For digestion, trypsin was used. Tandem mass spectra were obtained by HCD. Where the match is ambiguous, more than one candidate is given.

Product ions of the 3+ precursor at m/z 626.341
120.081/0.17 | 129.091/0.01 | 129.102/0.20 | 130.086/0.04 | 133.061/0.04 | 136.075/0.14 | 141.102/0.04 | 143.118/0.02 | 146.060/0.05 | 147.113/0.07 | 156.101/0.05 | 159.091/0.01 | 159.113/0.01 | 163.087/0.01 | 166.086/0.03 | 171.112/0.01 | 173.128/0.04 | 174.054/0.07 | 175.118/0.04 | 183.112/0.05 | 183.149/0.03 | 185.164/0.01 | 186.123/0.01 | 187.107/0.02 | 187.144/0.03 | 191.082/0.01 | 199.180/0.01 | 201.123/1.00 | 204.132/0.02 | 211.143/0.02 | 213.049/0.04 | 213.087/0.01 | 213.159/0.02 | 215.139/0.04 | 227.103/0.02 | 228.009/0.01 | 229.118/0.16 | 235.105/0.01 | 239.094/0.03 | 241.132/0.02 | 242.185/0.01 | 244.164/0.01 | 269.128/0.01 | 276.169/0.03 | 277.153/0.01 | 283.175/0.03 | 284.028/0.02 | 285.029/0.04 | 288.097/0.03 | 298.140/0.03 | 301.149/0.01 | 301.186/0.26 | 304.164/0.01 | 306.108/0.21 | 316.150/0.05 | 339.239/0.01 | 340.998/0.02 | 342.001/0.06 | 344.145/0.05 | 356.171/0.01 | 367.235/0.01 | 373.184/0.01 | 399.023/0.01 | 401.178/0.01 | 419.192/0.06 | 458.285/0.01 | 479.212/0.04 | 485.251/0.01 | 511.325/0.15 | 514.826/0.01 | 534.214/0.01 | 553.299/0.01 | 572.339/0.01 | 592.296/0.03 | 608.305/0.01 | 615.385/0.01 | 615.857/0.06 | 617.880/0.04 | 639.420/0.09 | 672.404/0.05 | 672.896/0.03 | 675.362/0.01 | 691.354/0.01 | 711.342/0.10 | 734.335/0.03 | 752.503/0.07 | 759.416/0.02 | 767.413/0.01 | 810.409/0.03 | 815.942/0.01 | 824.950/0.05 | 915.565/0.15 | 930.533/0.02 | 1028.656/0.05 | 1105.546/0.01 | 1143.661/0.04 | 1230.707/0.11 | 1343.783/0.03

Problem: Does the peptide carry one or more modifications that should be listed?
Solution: Yes, it carries oxidation to kynurenine on W4.

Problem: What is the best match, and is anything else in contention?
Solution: DIDW[Trp->Kynurenin]LSDIYLKPLPGK (90%)

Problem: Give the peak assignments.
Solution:
a(2) 201.12
y(3) 301.19
internal DW[Trp->Kynurenin] 306.11
y(1)-H2O 129.10
b(2) 229.12
y(5) 511.33
y(8) 915.57
imm. Y 136.08
y(11) 1230.71
y(6) 639.42
y(1) 147.11
y(7) 752.50
internal IDW[Trp->Kynurenin] 419.19
y(11)++ 615.86
y(14)++ 824.95
a(3) 316.15
y(12)++ 672.40
b(3) 344.15
y(9) 1028.66
y(10) 1143.66
y(1)-NH3 130.09
internal SDIY 479.21
y(12) 1343.78
internal PL-CO 183.15
y(3)-H2O 283.18
b(6) 734.34
internal W[Trp->Kynurenin]L-CO 276.17
y(2) 204.13
y(2)-NH3 187.11
internal PL 211.14
internal LK 242.19
y(9)++ 514.83
y(14)-H2O++ 815.94
y(2)-H2O 186.12
imm. W 159.09
internal LKP 339.24
b(4) 534.21
y(8)++ 458.29
internal IY 277.15
y(10)++ 572.34
internal W[Trp->Kynurenin]L 304.16

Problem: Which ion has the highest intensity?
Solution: It is a(2) at m/z 201.123: the first 2 residues (DI), charge 1+, minus CO.

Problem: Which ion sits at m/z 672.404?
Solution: The ion y(12)++ accounts for m/z 672.404: the last 12 residues (LSDIYLKPLPGK), charge 2+.